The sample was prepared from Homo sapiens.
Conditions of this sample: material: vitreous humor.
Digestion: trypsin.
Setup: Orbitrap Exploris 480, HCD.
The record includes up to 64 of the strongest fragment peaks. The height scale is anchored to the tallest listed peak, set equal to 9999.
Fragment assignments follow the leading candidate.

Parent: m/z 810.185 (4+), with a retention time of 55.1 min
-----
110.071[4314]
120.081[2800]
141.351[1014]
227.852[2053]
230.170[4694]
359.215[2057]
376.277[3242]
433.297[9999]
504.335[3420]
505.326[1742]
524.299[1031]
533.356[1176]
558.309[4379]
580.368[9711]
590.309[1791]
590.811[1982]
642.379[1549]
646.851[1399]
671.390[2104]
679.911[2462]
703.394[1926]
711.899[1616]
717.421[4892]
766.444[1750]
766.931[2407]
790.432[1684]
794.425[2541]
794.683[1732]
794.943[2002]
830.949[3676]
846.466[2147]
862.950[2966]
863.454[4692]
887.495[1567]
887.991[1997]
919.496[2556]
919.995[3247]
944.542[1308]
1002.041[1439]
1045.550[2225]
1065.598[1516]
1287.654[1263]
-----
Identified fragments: {"y1+": 376.277, "y2+": 433.297, "y3+": 580.368, "y4+": 717.421, "y4++": 359.215, "y5+": 846.466, "y7+": 1045.550, "y9+": 1287.654, "y18+++": 887.495, "b7++": 590.309, "b8++": 646.851, "b9++": 703.394, "b11++": 862.950, "b12++": 919.496, "imm. H": 110.071, "imm. F": 120.081, "cleaved tag": 230.170, "b7++ isotope": 590.811, "b11++ isotope": 863.454, "b12++ isotope": 919.995}
Shortlist:
  [TMT6plex]-SM[Oxidation]GGK[TMT6plex]EDLIW[Trp->Kynurenin]ELLNQAQEHFGK[TMT6plex] (prob. 0.85)
PTMs: a TMT 6/10/11-plex tag on the N-terminus, oxidation on M2, a TMT 6/10/11-plex tag on K5, oxidation to kynurenine on W10 and a TMT 6/10/11-plex tag on K22
Molecular formula: C135[13C]12H232N33[15N]3O43S
Theoretical neutral mass: 3236.7108 Da
Matched intensity: 61%
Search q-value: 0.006
Source protein: Serotransferrin (TF, P02787)
Species: Homo sapiens
Stretches of unproven order: S1-G4, K5-D7, W10-E11, N14-Q15, A16-Q17